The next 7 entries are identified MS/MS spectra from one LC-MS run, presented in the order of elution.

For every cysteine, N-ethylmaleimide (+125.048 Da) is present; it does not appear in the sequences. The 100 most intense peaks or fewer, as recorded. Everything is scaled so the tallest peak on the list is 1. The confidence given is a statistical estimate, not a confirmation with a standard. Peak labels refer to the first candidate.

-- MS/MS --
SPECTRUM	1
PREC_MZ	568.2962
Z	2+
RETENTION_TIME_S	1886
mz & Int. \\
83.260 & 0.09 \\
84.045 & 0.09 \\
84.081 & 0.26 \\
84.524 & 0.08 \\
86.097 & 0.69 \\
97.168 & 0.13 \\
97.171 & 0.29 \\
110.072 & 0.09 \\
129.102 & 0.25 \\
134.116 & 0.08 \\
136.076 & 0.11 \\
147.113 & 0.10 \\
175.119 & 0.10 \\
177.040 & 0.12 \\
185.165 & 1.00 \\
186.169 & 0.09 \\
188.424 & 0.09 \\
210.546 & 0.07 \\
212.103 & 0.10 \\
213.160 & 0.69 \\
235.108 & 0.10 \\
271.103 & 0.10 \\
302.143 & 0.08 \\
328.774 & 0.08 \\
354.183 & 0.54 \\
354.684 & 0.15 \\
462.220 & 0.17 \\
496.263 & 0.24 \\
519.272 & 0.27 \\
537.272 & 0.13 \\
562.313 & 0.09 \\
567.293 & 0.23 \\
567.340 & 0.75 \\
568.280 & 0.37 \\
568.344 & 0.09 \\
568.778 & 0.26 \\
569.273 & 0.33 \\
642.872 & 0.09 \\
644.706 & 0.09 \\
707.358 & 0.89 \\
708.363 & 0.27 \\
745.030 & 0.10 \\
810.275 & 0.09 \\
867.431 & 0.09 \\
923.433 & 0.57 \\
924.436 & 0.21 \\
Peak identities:
- y1 +R, 175.119
- y4 +PHS, 496.263
- y6 +PN, 707.358
- y6++, 354.183
- y8 +TD, 923.433
- y8++, 462.220
- b2 +LV, 213.160
- a2, 185.165
- internal PN, 212.103
- immonium L/I, 86.097
- immonium H, 110.072
- a2 iso1, 186.169
- y6++ iso1, 354.684
- y6 iso1, 708.363
- y8 iso1, 924.436
Proposed sequence: LVTDPNPHSR - fairly high
Intensity explained: 53%
Cleavages seen: 4 of 9
Source protein: Proteasome-associated protein ECM29 homolog (CG8858, Q9V677)
Protein's organism: Drosophila melanogaster
Stretches of unproven order: L1-V2, T3-D4, P5-N6, P7-S9

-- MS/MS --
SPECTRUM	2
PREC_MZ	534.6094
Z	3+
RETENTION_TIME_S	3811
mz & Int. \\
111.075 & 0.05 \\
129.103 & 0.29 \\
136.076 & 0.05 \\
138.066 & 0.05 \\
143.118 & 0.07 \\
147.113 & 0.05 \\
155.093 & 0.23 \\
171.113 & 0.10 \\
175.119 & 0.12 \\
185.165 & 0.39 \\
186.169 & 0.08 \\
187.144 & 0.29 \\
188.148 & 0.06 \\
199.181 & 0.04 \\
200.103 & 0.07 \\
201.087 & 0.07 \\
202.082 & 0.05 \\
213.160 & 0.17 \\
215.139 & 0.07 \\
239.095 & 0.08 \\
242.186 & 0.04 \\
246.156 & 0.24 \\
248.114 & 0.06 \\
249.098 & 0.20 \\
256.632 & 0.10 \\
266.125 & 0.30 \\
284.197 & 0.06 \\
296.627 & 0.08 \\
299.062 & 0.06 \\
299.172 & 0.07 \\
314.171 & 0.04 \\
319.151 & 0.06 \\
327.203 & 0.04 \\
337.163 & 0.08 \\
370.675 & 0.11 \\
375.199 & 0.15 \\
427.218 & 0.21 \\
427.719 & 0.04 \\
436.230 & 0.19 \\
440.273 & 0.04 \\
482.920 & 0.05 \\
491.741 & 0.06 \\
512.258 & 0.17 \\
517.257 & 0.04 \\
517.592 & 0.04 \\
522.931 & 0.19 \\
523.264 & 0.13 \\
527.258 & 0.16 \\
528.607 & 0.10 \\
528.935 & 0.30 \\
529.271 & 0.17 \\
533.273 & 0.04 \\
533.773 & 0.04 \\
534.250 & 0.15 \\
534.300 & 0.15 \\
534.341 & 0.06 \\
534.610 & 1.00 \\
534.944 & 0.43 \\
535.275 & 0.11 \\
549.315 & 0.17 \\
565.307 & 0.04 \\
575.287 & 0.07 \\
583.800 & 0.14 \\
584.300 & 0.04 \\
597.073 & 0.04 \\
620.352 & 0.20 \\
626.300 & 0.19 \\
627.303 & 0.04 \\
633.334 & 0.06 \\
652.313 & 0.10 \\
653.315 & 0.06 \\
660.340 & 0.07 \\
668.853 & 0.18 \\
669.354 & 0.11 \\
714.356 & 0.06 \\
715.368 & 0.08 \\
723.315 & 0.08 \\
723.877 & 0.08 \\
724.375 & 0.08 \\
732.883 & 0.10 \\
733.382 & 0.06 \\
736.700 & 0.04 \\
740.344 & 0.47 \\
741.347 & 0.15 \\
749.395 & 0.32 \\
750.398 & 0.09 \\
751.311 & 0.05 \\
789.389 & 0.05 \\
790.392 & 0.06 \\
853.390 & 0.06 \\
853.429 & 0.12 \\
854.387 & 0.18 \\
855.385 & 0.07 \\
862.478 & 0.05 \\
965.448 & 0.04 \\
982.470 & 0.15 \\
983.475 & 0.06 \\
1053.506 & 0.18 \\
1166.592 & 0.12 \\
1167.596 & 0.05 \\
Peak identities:
- y1 +R, 175.119
- y2 +A, 246.156
- y3 +E, 375.199
- y4 +H, 512.258
- y4++, 256.632
- y5 +N, 626.300
- y6 +N, 740.344
- y6++, 370.675
- y7 +I, 853.429
- y7++, 427.218
- y8 +E, 982.470
- y8++, 491.741
- y9 +A, 1053.506
- y9++, 527.258
- y10 +L, 1166.592
- y10++, 583.800
- y11++ +V, 633.334
- y12++ +A, 668.853
- y13++ +Q, 732.883
- b2 +HQ, 266.125
- b3 +A, 337.163
- b4 +V, 436.230
- b5 +L, 549.315
- b6 +A, 620.352
- b7 +E, 749.395
- b8 +I, 862.478
- b13++, 714.356
- y6-NH3, 723.315
- y8-NH3, 965.448
- y10-NH3++, 575.287
- y12-NH3++, 660.340
- y13-H2O++, 723.877
- b2-H2O, 248.114
- b2-NH3, 249.098
- b3-H2O, 319.151
- precursor-H2O+++, 528.607
- precursor-NH3+++, 528.935
- precursor+++, 534.610
- internal AV-CO, 143.118
- internal AV, 171.113
- internal VL-CO, 185.165
- internal QA, 200.103
- internal AE, 201.087
- internal VL, 213.160
- internal AVL, 284.197
- internal QAV, 299.172
- internal LAE, 314.171
- internal VL-CO iso1, 186.169
- y7++ iso1, 427.719
- precursor-NH3+++ iso1, 529.271
- precursor+++ iso1, 534.944
- precursor+++ iso2, 535.275
- y10++ iso1, 584.300
- y5 iso1, 627.303
- y12++ iso1, 669.354
- y13-H2O++ iso1, 724.375
- y13++ iso1, 733.382
- y6 iso1, 741.347
- b7 iso1, 750.398
- y8 iso1, 983.475
- y10 iso1, 1167.596
Proposed sequence: HQAVLAEINNHEAR - high
Intensity explained: 73%
Cleavages seen: 13 of 13
Source protein: Spectrin alpha chain (alpha-Spec, P13395)
Protein's organism: Drosophila melanogaster
Stretches of unproven order: none

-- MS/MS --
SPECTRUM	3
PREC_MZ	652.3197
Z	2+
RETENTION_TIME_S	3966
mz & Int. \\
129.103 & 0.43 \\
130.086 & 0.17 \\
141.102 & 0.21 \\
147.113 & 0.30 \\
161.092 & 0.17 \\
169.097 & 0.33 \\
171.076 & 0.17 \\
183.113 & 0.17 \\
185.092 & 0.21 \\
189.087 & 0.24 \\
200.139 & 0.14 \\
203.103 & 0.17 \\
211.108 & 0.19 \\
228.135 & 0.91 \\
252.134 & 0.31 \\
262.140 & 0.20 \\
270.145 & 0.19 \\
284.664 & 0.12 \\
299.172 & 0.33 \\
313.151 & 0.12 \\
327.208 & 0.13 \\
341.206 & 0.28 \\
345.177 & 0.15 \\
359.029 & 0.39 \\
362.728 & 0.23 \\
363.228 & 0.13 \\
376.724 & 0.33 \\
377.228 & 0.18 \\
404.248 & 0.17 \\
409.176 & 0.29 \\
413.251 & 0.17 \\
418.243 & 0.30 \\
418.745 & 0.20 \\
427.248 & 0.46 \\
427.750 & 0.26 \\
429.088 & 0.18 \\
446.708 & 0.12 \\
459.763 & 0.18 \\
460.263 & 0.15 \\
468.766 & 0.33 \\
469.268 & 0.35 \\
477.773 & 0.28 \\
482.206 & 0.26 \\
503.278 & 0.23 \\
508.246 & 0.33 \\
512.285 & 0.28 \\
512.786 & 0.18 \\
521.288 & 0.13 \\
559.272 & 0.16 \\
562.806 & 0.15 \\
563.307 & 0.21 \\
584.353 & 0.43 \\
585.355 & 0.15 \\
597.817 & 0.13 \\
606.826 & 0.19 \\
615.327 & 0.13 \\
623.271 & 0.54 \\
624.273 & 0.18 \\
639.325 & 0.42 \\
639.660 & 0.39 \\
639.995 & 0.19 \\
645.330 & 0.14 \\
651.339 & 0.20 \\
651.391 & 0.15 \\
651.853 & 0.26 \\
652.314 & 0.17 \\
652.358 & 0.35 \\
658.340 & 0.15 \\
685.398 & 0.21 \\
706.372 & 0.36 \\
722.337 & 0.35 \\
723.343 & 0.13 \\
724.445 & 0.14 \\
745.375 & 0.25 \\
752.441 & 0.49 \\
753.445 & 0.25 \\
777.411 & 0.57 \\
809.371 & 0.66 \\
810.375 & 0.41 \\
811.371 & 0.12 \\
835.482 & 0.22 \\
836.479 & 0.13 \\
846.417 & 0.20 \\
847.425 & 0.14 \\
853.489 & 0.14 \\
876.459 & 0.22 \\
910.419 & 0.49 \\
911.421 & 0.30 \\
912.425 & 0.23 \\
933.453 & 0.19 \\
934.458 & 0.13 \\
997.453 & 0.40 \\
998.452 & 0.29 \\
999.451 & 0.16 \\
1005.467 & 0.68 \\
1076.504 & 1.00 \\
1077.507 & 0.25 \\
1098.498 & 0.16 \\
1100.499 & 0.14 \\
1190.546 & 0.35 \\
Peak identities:
- y1 +K, 147.113
- y4 +GTV, 404.248
- y7 +NST, 706.372
- y8 +A, 777.411
- y9 +C, 1005.467
- y10 +A, 1076.504
- y11 +N, 1190.546
- b2 +IN, 228.135
- b3 +A, 299.172
- y1-H2O, 129.103
- y1-NH3, 130.086
- y7-NH3++, 345.177
- b2-NH3, 211.108
- a2, 200.139
- y10 iso1, 1077.507
Proposed sequence: INACANSTGTVK - high
Intensity explained: 23%
Cleavages seen: 7 of 11
Stretches of unproven order: N6-T8, G9-V11
Probable second peptide in the scan: KRGELPATTSTSVDVM(ox)DK [z=3] - y2 262.140, y3 409.176, y4 508.246, b5 584.353, y5 623.271, y6 722.337, b7 752.441, y7 809.371, b8 853.489, y8 910.419, y9 997.453, y10 1098.498

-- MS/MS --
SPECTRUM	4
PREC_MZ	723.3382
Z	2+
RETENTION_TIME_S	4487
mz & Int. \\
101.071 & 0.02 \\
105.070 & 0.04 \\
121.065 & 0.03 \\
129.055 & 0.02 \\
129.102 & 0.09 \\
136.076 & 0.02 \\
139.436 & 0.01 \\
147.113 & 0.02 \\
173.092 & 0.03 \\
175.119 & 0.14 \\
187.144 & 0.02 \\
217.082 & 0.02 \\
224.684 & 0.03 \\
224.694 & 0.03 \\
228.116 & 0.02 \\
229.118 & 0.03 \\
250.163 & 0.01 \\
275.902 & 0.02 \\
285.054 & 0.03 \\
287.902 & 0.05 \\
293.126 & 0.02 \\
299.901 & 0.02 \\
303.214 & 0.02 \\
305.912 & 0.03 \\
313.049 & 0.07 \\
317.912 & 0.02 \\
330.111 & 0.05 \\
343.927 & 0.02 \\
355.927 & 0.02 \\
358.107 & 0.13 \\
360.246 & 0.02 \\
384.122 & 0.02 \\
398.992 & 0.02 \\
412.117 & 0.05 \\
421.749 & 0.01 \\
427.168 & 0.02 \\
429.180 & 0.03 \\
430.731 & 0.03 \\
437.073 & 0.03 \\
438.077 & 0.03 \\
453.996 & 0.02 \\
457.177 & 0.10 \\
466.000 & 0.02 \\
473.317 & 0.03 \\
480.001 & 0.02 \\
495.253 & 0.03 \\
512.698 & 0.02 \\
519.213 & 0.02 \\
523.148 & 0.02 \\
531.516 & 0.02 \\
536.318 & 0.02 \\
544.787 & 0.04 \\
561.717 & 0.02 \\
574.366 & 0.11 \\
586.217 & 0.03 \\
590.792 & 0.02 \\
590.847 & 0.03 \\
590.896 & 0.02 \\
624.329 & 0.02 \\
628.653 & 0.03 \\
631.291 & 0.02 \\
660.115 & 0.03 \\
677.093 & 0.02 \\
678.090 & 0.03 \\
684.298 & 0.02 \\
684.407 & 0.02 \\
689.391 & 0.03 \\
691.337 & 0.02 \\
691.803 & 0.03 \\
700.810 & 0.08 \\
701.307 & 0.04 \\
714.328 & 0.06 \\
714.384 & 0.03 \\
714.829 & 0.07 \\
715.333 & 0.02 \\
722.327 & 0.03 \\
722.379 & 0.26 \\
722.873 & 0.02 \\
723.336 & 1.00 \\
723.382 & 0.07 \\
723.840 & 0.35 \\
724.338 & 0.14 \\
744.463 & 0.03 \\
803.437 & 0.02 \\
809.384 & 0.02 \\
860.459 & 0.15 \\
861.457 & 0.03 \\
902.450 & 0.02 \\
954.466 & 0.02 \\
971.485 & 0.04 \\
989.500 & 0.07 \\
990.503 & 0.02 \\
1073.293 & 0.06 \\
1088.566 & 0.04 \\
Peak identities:
- y1 +R, 175.119
- y2 +K, 303.214
- y4 +GI, 473.317
- y5 +T, 574.366
- y6 +D, 689.391
- y7 +N, 803.437
- y8 +G, 860.459
- y8++, 430.731
- y9 +E, 989.500
- y9++, 495.253
- y10 +V, 1088.566
- y10++, 544.787
- b2 +CE, 358.107
- b3 +V, 457.177
- b4 +E, 586.217
- y9-H2O, 971.485
- a2, 330.111
- a3, 429.180
- precursor-H2O++, 714.328
- precursor-NH3++, 714.829
- precursor++, 723.336
- internal DT, 217.082
- internal EV, 229.118
- precursor-NH3++ iso1, 715.333
- precursor++ iso1, 723.840
- precursor++ iso2, 724.338
- y8 iso1, 861.457
- y9 iso1, 990.503
Proposed sequence: CEVEGNDTGIKR - high
Intensity explained: 59%
Cleavages seen: 9 of 11
Source protein: DNA replication licensing factor Mcm6 (Mcm6, Q9V461)
Protein's organism: Drosophila melanogaster
Stretches of unproven order: C1-E2, G9-I10

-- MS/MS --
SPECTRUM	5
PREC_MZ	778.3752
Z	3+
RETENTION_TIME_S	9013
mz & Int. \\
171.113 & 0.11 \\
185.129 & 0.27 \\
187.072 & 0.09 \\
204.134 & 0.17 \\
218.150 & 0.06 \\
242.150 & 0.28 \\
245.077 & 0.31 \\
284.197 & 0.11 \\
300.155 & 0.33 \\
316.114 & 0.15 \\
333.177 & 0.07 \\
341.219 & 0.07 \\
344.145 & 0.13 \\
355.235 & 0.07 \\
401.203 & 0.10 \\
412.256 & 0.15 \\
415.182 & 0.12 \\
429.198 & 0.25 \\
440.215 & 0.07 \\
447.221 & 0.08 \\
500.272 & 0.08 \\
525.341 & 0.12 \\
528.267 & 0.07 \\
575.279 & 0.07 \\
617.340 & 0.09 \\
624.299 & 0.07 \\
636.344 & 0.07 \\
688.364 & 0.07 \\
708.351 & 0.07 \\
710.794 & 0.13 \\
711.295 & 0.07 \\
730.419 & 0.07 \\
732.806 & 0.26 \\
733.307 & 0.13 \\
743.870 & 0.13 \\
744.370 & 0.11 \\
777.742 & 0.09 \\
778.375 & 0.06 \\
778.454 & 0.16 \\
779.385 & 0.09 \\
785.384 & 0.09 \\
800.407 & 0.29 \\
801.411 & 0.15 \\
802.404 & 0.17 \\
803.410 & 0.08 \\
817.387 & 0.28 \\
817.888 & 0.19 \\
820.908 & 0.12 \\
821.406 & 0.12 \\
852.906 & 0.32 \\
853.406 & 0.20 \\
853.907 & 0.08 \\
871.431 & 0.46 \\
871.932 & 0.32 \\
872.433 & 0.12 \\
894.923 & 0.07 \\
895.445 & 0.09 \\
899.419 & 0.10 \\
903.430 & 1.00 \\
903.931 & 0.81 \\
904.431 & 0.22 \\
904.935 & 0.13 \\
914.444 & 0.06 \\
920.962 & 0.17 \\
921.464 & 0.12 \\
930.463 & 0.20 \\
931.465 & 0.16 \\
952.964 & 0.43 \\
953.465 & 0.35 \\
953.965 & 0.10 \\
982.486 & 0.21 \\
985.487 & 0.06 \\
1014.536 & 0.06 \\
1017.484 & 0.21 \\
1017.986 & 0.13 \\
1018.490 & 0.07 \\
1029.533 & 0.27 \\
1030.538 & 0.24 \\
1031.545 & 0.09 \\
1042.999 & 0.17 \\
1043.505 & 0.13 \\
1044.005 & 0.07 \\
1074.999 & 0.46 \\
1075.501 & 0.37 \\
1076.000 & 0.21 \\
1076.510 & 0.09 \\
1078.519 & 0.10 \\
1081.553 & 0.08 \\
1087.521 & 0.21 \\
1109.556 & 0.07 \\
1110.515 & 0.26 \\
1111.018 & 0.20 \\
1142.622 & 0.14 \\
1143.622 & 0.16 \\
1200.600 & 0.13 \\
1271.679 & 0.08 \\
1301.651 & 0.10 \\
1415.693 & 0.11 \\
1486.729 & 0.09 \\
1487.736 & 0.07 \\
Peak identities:
- y2 +GK, 204.134
- y3 +E, 333.177
- y5 +RQ, 617.340
- y6 +L, 730.419
- y8 +CE, 1087.521
- y9 +L, 1200.600
- y10 +T, 1301.651
- y11 +N, 1415.693
- y11++, 708.351
- y12 +A, 1486.729
- y12++, 743.870
- y13++ +M(ox), 817.387
- y14++ +A, 852.906
- y15++ +T, 903.430
- y16++ +V, 952.964
- y17++ +E, 1017.484
- y18++ +D, 1074.999
- y19++ +A, 1110.515
- b2 +LA, 185.129
- b3 +D, 300.155
- b4 +E, 429.198
- b5 +V, 528.267
- y13-CH4SO++, 785.384
- y14-CH4SO++, 820.908
- y15-CH4SO++, 871.431
- y15-NH3++, 894.923
- y16-CH4SO++, 920.962
- y17-CH4SO++, 985.487
- y18-CH4SO++, 1042.999
- y19-CH4SO++, 1078.519
- a4, 401.203
- a5, 500.272
- precursor+++, 778.375
- internal AD, 187.072
- internal DE, 245.077
- internal ADE, 316.114
- internal DEV, 344.145
- internal ADEV, 415.182
- y12++ iso1, 744.370
- y13++ iso1, 817.888
- y14-CH4SO++ iso1, 821.406
- y14++ iso1, 853.406
- y14++ iso2, 853.907
- y15-CH4SO++ iso1, 871.932
- y15-CH4SO++ iso2, 872.433
- y15++ iso1, 903.931
- y15++ iso2, 904.431
- y15++ iso3, 904.935
- y16-CH4SO++ iso1, 921.464
- y16++ iso1, 953.465
- y16++ iso2, 953.965
- y17++ iso1, 1017.986
- y17++ iso2, 1018.490
- y18-CH4SO++ iso1, 1043.505
- y18-CH4SO++ iso2, 1044.005
- y18++ iso1, 1075.501
- y18++ iso2, 1076.000
- y18++ iso3, 1076.510
- y19++ iso1, 1111.018
- y12 iso1, 1487.736
Proposed sequence: LADEVTAM(ox)ANTLCELRQEGK - high
Intensity explained: 70%
Cleavages seen: 16 of 19
Source protein: Vinculin (Vinc, O46037)
Protein's organism: Drosophila melanogaster
Stretches of unproven order: C13-E14, R16-Q17, G19-K20
Probable second peptide in the scan: AVIQLVQNIQNDAK [z=2] - b2 171.113, y2 218.150, b3 284.197, b4 412.256, y4 447.221, b5 525.341, y5 575.279, y6 688.364, y7 802.404, y8 930.463, y9 1029.533, y10 1142.622

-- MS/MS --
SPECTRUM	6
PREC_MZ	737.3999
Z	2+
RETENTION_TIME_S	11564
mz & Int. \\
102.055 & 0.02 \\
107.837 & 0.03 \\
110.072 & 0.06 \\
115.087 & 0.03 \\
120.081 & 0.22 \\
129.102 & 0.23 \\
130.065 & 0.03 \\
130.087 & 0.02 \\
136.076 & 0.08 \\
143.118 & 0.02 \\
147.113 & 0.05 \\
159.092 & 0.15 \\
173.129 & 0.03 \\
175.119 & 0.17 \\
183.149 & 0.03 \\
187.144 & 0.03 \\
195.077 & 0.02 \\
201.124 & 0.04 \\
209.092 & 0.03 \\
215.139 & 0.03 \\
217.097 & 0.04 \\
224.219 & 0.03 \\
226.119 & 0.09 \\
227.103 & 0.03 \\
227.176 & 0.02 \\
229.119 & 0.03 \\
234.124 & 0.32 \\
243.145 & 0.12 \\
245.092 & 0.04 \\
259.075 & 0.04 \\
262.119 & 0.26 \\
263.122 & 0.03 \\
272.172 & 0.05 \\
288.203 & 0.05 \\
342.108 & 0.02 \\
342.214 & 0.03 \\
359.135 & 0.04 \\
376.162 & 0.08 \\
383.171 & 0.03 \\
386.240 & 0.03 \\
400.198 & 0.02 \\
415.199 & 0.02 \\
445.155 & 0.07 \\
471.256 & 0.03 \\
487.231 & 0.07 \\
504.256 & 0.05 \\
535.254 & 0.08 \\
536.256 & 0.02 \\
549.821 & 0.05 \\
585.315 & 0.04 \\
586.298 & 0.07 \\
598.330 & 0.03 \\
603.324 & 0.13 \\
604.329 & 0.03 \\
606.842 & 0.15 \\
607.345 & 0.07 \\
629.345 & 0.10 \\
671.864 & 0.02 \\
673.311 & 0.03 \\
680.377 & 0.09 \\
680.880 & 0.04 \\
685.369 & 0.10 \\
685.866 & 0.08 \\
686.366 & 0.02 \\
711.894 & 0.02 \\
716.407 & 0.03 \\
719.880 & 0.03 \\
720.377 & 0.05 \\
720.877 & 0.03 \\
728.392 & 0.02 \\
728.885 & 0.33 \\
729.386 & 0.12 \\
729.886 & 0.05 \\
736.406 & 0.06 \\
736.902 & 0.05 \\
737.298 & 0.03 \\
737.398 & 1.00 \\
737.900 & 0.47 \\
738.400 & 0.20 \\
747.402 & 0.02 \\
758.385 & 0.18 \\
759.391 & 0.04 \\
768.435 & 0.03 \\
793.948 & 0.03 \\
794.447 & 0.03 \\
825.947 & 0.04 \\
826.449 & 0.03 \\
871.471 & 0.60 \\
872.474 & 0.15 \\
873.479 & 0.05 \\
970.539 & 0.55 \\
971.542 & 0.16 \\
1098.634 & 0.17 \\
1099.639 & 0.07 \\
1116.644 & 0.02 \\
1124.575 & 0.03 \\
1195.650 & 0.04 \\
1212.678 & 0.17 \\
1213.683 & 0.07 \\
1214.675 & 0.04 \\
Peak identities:
- y1 +R, 175.119
- y2 +L, 288.203
- y4 +CL, 629.345
- y5 +E, 758.385
- y6 +I, 871.471
- y7 +V, 970.539
- y8 +K, 1098.634
- y8++, 549.821
- y9 +N, 1212.678
- y9++, 606.842
- y10++ +F, 680.377
- b2 +NF, 262.119
- b3 +N, 376.162
- b4 +K, 504.256
- b5 +V, 603.324
- b6 +I, 716.407
- y9-NH3, 1195.650
- y9-NH3++, 598.330
- y10-NH3++, 671.864
- b2-NH3, 245.092
- b3-NH3, 359.135
- b4-NH3, 487.231
- b5-H2O, 585.315
- b5-NH3, 586.298
- a2, 234.124
- precursor-H2O++, 728.392
- precursor-NH3++, 728.885
- precursor++, 737.398
- internal LL, 227.176
- internal NK, 243.145
- internal NKV, 342.214
- immonium E, 102.055
- immonium F, 120.081
- b2 iso1, 263.122
- b5 iso1, 604.329
- y9++ iso1, 607.345
- y10++ iso1, 680.880
- precursor-NH3++ iso1, 729.386
- precursor-NH3++ iso2, 729.886
- precursor++ iso1, 737.900
- precursor++ iso2, 738.400
- y5 iso1, 759.391
- y6 iso1, 872.474
- y6 iso2, 873.479
- y7 iso1, 971.542
- y8 iso1, 1099.639
- y9 iso1, 1213.683
Proposed sequence: NFNKVIECLLR - high
Intensity explained: 75%
Cleavages seen: 9 of 10
Source protein: Tubulin-specific chaperone D (Tbcd, Q9VQ78)
Protein's organism: Drosophila melanogaster
Stretches of unproven order: C8-L9

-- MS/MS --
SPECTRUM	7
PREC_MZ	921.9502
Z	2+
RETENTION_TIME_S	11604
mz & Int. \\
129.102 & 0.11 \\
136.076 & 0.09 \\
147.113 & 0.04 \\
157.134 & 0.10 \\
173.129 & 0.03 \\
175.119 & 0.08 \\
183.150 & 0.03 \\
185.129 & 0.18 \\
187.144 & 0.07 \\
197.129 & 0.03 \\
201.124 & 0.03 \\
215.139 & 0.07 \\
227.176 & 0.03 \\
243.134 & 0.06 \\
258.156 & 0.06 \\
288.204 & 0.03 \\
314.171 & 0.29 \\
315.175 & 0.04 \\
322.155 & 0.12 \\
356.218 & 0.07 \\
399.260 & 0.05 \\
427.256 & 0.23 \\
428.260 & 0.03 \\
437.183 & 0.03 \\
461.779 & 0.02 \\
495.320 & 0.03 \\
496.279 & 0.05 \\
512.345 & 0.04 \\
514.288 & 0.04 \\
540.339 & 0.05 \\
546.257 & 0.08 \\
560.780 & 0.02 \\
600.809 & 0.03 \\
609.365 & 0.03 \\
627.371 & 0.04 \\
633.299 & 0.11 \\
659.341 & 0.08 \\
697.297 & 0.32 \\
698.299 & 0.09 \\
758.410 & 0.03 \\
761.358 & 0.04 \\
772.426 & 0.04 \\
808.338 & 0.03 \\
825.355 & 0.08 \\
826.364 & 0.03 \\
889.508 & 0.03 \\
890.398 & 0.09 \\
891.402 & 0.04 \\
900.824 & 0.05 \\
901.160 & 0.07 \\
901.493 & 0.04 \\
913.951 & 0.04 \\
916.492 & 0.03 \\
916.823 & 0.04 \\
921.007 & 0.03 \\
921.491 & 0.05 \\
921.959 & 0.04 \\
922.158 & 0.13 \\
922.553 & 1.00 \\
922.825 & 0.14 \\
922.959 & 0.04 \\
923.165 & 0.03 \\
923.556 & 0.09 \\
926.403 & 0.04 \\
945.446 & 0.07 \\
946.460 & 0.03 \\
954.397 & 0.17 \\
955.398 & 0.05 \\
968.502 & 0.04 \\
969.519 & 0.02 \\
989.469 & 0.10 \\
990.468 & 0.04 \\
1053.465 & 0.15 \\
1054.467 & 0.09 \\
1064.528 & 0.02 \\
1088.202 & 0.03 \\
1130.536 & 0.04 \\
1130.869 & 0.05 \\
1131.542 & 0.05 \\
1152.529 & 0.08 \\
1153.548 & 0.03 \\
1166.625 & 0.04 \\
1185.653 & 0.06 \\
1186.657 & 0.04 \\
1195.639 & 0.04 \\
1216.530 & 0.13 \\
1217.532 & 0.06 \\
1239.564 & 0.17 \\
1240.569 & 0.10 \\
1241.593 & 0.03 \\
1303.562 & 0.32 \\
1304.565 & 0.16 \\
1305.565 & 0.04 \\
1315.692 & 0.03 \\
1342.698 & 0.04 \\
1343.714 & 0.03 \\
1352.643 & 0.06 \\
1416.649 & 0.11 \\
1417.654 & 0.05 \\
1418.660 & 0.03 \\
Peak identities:
- y1 +R, 175.119
- y2 +M(ox), 322.155
- y3 +D, 437.183
- y5 +PY, 697.297
- y6 +Q, 825.355
- y7 +E, 954.397
- y8 +V, 1053.465
- y9 +Y, 1216.530
- y10 +S, 1303.562
- y11 +L, 1416.649
- b2 +AL, 185.129
- b3 +E, 314.171
- b4 +L, 427.256
- b5 +L, 540.339
- b6 +S, 627.371
- b8 +YV, 889.508
- y2-CH4SO, 258.156
- y5-CH4SO, 633.299
- y6-CH4SO, 761.358
- y7-CH4SO, 890.398
- y8-CH4SO, 989.469
- y9-CH4SO, 1152.529
- y10-CH4SO, 1239.564
- y11-CH4SO, 1352.643
- b6-H2O, 609.365
- b7-H2O, 772.426
- a2, 157.134
- a4, 399.260
- a5, 512.345
- internal LS-CO, 173.129
- internal LS, 201.124
- internal LE-CO, 215.139
- internal LL, 227.176
- internal LE, 243.134
- internal LEL, 356.218
- immonium Y, 136.076
- b3 iso1, 315.175
- b4 iso1, 428.260
- y5 iso1, 698.299
- y6 iso1, 826.364
- y7-CH4SO iso1, 891.402
- y7 iso1, 955.398
- y8-CH4SO iso1, 990.468
- y8 iso1, 1054.467
- y9 iso1, 1217.532
- y10-CH4SO iso1, 1240.569
- y10 iso1, 1304.565
- y10 iso2, 1305.565
- y11 iso1, 1417.654
- y11 iso2, 1418.660
Proposed sequence: ALELLSYVEQPYDM(ox)R - high
Intensity explained: 58%
Cleavages seen: 12 of 14
Source protein: Nuclear pore complex protein Nup133 (Nup133, Q9VCW3)
Protein's organism: Drosophila melanogaster
Stretches of unproven order: A1-L2, P11-Y12

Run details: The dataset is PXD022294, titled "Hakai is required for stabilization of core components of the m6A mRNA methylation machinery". organism=Drosophila melanogaster. The study asks how the E3 ubiquitin ligase Hakai contributes to the m6A mRNA methyltransferase complex in Drosophila S2R+ cells. Proteome analyses compared Hakai-depleted cells with lacZ dsRNA control cells using SILAC forward and reverse label swaps, and label-free proteomes were acquired for control knockdowns. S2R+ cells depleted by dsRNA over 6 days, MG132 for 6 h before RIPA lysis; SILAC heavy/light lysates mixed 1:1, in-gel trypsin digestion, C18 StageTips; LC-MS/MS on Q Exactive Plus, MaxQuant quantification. The sample: strain: S2R+; material: cells; genotype: control knockdown (lacZ dsRNA). Digested with trypsin. Instrument = Q Exactive Plus; fragmentation = HCD.